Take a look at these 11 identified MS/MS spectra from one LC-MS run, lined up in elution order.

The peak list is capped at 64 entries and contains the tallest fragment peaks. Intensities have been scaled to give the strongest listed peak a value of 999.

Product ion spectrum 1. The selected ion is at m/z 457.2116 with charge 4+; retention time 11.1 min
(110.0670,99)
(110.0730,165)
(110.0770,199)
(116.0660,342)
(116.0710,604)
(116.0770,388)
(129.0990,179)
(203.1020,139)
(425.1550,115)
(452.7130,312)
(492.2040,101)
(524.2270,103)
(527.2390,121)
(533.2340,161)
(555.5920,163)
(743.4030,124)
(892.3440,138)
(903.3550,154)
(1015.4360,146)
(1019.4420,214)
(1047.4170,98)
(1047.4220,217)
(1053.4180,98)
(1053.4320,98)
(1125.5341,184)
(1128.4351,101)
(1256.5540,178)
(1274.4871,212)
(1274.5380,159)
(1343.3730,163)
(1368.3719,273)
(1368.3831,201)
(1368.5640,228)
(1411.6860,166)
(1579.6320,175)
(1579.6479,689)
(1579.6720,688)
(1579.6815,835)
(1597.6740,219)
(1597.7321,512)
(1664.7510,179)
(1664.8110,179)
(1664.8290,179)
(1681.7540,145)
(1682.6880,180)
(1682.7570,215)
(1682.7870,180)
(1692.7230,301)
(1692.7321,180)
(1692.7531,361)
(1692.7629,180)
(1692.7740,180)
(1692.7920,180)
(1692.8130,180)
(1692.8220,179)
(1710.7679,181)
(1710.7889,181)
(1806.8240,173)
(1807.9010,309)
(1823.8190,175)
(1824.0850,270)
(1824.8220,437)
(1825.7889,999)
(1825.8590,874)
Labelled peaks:
1579.6720	b13-H2O
116.0710	y1
1692.7531	b14-H2O
452.7130	parent-H2O++++
1597.6740	b13
1047.4220	b8
1019.4420	a8
1710.7679	b14
1256.5540	b10-H2O
110.0730	immonium H
533.2340	b13+++
1274.5380	b10
892.3440	b7-H2O
524.2270	b8++
Proposed peptide: EEQRYTCHVQHEGLP
Confidence in the match: 0.90
Other candidates: none
Formula: C77H116N24O26S; Calculated mass: 1824.8213 Da; Intensity explained: 23%

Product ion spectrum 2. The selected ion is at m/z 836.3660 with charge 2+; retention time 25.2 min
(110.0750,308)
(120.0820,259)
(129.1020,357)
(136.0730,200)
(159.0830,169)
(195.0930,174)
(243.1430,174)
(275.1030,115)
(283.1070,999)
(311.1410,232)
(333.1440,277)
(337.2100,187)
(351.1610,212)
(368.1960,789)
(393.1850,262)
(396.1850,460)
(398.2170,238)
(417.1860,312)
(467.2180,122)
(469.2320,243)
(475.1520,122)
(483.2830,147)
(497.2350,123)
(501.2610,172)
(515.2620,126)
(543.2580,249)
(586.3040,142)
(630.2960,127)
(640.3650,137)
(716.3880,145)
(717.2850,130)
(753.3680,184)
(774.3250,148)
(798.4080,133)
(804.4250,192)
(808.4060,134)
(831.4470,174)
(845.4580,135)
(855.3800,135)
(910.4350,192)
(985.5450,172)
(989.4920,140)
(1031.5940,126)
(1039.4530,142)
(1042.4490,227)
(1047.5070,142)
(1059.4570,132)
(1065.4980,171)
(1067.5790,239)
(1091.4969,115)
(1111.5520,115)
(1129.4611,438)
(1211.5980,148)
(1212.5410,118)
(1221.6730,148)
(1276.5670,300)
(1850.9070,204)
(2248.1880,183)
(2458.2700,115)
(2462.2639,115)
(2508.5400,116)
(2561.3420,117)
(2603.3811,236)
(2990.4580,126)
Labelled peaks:
283.1070	b3
368.1960	a4
396.1850	b4
1129.4611	y10
1276.5670	y11
120.0820	immonium F
543.2580	b5
469.2320	y4
1042.4490	y9
630.2960	b6
515.2620	a5
Proposed peptide: [-17.0265]-QGNIFSCSVM[+15.9949]HEALH
Confidence in the match: 0.90
Other candidates: none
Formula: C71H106N20O23S2; Calculated mass: 1670.7181 Da; Intensity explained: 32%

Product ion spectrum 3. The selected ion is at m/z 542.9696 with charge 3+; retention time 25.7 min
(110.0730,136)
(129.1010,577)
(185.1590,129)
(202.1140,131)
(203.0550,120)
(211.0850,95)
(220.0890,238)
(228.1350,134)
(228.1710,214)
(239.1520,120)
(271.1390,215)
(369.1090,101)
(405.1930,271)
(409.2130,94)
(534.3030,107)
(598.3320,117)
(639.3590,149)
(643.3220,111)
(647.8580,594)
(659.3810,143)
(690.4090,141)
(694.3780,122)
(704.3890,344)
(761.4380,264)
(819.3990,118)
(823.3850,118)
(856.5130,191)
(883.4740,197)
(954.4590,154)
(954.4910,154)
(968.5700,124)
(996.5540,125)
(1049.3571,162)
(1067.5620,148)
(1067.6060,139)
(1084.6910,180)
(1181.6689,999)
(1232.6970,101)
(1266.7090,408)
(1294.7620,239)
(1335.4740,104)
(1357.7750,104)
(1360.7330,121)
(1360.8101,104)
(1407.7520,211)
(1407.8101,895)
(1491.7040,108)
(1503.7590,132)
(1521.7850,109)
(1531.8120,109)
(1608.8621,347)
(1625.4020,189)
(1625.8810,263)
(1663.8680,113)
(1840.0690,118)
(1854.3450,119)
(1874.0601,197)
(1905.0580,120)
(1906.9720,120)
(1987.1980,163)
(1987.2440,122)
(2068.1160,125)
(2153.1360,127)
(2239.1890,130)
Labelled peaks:
1407.8101	b13
647.8580	b12++
761.4380	b14++
220.0890	y2
228.1710	b2
883.4740	b8
639.3590	b12-NH3++
659.3810	b6
1067.6060	b10
110.0730	immonium H
996.5540	b9
968.5700	a9
534.3030	b10++
Proposed peptide: VKNFVASHIANILNS
Confidence in the match: 0.99
Other candidates: none
Formula: C73H119N21O21; Calculated mass: 1625.8889 Da; Intensity explained: 27%

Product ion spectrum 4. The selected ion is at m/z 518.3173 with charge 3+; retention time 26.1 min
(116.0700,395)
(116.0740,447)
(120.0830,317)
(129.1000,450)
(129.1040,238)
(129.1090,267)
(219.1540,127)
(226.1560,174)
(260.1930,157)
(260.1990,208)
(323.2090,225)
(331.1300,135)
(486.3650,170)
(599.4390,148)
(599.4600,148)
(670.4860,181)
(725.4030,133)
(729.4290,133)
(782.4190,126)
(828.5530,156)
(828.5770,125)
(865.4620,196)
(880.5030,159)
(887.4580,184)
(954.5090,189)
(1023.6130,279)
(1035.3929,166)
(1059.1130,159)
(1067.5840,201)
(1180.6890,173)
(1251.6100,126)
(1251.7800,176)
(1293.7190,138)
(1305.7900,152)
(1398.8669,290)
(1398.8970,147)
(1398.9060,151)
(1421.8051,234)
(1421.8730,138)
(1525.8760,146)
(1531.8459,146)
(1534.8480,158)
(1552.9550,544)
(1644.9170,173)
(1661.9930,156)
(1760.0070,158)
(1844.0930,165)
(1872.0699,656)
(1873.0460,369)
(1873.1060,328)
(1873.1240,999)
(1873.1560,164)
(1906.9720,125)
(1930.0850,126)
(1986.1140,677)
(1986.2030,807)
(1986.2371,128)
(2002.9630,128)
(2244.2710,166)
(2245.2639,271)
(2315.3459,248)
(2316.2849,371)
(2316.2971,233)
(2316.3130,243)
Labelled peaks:
1552.9550	parent
1398.8669	y15
260.1990	y2
1067.5840	b13
865.4620	b11-H2O
954.5090	b12
670.4860	y6
1180.6890	b14
486.3650	y4
828.5530	y8
599.4390	y5
1421.8730	b16
725.4030	b9
782.4190	b10
Proposed peptide: GPGAAKSGVGTALLLKL
Confidence in the match: 0.90
Other candidates: none
Formula: C70H125N19O20; Calculated mass: 1551.9348 Da; Intensity explained: 19%

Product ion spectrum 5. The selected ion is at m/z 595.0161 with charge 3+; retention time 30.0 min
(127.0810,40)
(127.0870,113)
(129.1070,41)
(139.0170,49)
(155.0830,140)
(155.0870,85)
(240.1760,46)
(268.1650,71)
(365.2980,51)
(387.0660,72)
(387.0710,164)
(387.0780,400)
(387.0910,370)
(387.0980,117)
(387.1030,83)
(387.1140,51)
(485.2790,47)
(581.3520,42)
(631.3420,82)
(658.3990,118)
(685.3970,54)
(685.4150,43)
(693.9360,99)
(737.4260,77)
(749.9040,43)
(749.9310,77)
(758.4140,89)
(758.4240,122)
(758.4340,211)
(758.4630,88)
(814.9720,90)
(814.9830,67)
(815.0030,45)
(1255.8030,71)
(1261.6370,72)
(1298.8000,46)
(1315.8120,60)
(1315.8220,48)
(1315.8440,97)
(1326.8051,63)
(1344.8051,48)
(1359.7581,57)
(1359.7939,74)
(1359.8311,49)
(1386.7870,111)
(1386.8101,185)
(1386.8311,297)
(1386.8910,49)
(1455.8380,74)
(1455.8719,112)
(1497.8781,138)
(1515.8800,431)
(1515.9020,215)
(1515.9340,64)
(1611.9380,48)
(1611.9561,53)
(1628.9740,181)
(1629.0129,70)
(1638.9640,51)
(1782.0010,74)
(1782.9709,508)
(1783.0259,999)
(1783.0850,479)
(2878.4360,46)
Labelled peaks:
1783.0259	parent
1515.8800	y13
1386.8311	y12
758.4340	y13++
1628.9740	y14
155.0830	b2
1497.8781	y13-H2O
658.3990	y11++
127.0870	a2
749.9310	y13-NH3++
268.1650	b3
814.9830	y14++
1315.8120	y11
1611.9380	y14-NH3
685.4150	y12-NH3++
581.3520	y5-NH3
Proposed peptide: GPIEATSFILRAVRPR
Confidence in the match: 0.90
Other candidates: none
Formula: C80H135N25O21; Calculated mass: 1782.0264 Da; Intensity explained: 37%

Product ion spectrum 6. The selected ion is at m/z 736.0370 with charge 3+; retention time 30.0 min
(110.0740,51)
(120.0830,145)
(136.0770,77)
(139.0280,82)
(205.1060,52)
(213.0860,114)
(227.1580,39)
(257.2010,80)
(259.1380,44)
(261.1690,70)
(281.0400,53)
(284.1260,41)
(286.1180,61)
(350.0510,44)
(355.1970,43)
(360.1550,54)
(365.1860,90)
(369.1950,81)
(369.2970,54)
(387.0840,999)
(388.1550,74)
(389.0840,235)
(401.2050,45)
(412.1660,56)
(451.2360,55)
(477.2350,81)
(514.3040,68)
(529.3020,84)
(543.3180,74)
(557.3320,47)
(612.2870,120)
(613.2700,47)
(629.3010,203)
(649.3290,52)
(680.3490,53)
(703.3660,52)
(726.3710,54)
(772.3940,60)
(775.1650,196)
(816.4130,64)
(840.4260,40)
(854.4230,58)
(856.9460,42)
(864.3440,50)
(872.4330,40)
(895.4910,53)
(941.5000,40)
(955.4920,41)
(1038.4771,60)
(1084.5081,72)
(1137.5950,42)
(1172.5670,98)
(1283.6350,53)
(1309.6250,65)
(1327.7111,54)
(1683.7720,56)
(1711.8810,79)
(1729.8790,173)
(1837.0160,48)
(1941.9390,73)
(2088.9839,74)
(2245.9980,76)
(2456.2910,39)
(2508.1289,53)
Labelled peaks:
629.3010	b5
1729.8790	b15
120.0830	immonium F
477.2350	y4
1711.8810	b15-H2O
1941.9390	b17
1084.5081	b9
772.3940	b13++
854.4230	b7
1283.6350	b11
856.9460	b15-NH3++
Proposed peptide: NDRKDPQETAKLFSVPDFV
Confidence in the match: 0.90
Other candidates: none
Formula: C98H152N26O32; Calculated mass: 2205.1066 Da; Intensity explained: 19%

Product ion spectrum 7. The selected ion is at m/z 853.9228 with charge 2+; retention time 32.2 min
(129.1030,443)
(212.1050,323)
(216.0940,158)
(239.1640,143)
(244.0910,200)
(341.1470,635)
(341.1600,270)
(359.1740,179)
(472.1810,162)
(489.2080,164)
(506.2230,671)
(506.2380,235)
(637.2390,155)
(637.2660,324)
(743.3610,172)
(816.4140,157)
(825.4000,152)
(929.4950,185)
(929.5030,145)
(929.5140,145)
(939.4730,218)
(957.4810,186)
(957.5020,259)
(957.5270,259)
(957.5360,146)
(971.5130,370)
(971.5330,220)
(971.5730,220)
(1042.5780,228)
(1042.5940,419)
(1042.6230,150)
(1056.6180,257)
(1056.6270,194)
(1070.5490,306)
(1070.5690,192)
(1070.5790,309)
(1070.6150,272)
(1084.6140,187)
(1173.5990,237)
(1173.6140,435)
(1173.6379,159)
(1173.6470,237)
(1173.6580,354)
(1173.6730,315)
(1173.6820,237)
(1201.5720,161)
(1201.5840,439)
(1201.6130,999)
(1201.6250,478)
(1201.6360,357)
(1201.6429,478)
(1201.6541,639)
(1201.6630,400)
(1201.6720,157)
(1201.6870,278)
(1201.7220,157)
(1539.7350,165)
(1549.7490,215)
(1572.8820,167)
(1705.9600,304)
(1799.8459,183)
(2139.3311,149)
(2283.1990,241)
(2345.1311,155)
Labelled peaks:
506.2230	y4
1201.6250	b11
1042.5940	a10
637.2660	y5
1070.5790	b10
341.1600	b3-H2O
957.5020	b9
939.4730	b9-H2O
359.1740	b3
743.3610	b7
1173.6379	a11
929.5030	a9
Proposed peptide: SDRTPVSTIIMPNEF
Confidence in the match: 0.90
Other candidates: none
Formula: C74H119N19O25S; Calculated mass: 1705.8345 Da; Intensity explained: 21%

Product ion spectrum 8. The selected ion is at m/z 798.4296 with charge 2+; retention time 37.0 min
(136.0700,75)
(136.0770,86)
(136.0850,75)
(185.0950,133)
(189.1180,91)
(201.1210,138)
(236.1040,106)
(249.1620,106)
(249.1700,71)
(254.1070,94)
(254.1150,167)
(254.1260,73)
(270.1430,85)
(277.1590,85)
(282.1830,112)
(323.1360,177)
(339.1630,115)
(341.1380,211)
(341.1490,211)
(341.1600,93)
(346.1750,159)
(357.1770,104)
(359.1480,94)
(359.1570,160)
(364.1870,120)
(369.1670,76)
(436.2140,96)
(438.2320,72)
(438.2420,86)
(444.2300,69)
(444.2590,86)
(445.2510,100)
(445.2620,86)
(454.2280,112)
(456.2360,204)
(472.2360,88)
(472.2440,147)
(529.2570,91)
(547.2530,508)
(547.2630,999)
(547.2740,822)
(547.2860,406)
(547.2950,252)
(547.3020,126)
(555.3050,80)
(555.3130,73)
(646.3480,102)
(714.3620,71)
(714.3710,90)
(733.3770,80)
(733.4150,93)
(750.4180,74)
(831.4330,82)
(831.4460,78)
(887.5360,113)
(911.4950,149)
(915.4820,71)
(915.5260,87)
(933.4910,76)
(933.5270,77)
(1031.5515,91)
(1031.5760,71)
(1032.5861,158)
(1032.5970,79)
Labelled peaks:
547.2740	y6
346.1750	b3-H2O
1032.5861	y11
364.1870	b3
249.1620	a2
646.3480	y7
529.2570	y6-H2O
136.0770	immonium Y
277.1590	b2
831.4460	b8-H2O
750.4180	b7
1031.5760	b10-H2O
Proposed peptide: LYSLSSVVTVPSSSLG
Confidence in the match: 0.90
Other candidates: none
Formula: C71H118N16O25; Calculated mass: 1594.8454 Da; Intensity explained: 21%

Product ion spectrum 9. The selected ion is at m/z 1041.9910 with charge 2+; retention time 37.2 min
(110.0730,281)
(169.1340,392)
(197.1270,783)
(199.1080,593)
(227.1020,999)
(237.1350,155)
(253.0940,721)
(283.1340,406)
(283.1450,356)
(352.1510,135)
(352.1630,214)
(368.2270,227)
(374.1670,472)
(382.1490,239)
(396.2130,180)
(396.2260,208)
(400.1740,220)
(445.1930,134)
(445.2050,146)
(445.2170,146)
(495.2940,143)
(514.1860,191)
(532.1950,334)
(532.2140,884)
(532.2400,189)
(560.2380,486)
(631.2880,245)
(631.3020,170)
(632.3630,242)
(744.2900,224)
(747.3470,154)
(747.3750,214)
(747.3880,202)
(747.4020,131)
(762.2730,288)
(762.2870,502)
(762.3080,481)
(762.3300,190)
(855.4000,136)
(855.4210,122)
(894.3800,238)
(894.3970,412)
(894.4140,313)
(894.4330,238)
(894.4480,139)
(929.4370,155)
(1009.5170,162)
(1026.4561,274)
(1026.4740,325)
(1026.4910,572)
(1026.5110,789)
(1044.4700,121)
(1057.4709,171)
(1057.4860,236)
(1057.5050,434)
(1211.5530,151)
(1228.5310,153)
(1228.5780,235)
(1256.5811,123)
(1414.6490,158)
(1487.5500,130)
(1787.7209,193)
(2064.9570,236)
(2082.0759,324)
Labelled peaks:
532.2140	y4
197.1270	b2
1026.4910	y9
560.2380	int PEFAD
894.3970	y16++
169.1340	a2
110.0730	immonium H
631.2880	y5
1057.4860	b10
1228.5780	y11
352.1630	int VHD
396.2260	int PANI
1414.6490	y13
929.4370	y8
1211.5530	y11-NH3
445.2050	int PEFA
495.2940	int PANIV
855.4210	b8
Proposed peptide: VPVPEFADSDPANIVHDFN
Confidence in the match: 0.90
Other candidates: none
Formula: C94H135N23O31; Calculated mass: 2081.9694 Da; Intensity explained: 31%

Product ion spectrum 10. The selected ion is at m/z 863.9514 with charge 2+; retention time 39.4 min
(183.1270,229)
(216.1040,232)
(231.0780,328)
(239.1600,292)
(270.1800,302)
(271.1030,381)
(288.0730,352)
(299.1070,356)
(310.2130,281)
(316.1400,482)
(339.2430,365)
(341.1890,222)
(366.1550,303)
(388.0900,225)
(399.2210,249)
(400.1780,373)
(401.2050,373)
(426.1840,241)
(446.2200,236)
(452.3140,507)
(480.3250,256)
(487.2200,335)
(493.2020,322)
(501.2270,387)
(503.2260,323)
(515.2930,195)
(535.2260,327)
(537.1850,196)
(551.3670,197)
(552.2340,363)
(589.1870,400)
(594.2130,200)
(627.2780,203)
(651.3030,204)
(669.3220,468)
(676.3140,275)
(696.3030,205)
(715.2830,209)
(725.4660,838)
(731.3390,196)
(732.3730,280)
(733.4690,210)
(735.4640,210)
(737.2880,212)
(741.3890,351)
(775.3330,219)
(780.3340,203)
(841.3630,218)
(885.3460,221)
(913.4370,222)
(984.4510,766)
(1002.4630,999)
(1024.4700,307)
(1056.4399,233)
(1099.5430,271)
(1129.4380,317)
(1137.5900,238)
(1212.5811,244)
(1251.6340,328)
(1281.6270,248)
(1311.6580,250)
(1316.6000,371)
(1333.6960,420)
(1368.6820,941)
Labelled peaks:
1002.4630	b9
1368.6820	b13
725.4660	y8
984.4510	b9-H2O
1311.6580	b12
1212.5811	b11
Proposed peptide: WEPSSQSTVPIVGIVAG
Confidence in the match: 0.90
Other candidates: none
Formula: C78H123N19O25; Calculated mass: 1725.8938 Da; Intensity explained: 20%

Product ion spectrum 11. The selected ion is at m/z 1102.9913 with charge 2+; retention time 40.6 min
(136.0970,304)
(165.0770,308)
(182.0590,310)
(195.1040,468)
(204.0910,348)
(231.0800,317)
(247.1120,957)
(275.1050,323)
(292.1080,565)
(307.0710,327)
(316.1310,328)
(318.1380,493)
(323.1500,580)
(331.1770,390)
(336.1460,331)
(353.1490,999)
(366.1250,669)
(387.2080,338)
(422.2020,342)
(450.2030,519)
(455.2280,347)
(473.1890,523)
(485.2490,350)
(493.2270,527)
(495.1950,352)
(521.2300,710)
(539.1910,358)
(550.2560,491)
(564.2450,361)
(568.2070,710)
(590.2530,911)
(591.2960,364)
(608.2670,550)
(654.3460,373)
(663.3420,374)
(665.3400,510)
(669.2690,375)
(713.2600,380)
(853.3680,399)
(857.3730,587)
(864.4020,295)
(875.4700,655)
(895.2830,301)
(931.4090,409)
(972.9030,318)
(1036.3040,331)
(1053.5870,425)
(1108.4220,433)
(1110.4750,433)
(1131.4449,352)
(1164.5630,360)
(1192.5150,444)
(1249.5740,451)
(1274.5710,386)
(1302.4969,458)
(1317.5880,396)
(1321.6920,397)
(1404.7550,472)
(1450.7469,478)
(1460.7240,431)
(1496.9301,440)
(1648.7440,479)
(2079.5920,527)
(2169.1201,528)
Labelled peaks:
353.1490	b4
247.1120	y2
590.2530	b7-H2O
521.2300	b6
608.2670	b7
450.2030	b5
931.4090	y10
1274.5710	b13
422.2020	a5
316.1310	y3-H2O
Proposed peptide: [-17.0265]-QPSGPASFPSTFSPAGSVEGSPM
Confidence in the match: 0.90
Other candidates: none
Formula: C97H141N23O34S; Calculated mass: 2203.9732 Da; Intensity explained: 21%

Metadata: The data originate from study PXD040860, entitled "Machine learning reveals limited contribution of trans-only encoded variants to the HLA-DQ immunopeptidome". The sample was obtained from Homo sapiens. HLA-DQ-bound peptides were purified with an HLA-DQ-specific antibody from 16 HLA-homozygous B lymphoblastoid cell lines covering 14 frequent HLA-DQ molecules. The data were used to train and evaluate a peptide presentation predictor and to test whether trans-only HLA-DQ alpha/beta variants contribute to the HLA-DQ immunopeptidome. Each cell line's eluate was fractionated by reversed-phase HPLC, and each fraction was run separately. Recorded for this sample: run type: fraction series; strain: IHW09052; material: HLA-homozygous B lymphoblastoid cells; medium: RPMI with 15% fetal bovine serum and sodium pyruvate; extract: HLA-DQ-bound peptides (SPVL3 antibody affinity eluate); fraction: RP-HPLC fraction 24. A protease was not used on the sample before the peptides were measured. Instrument = TripleTOF 5600.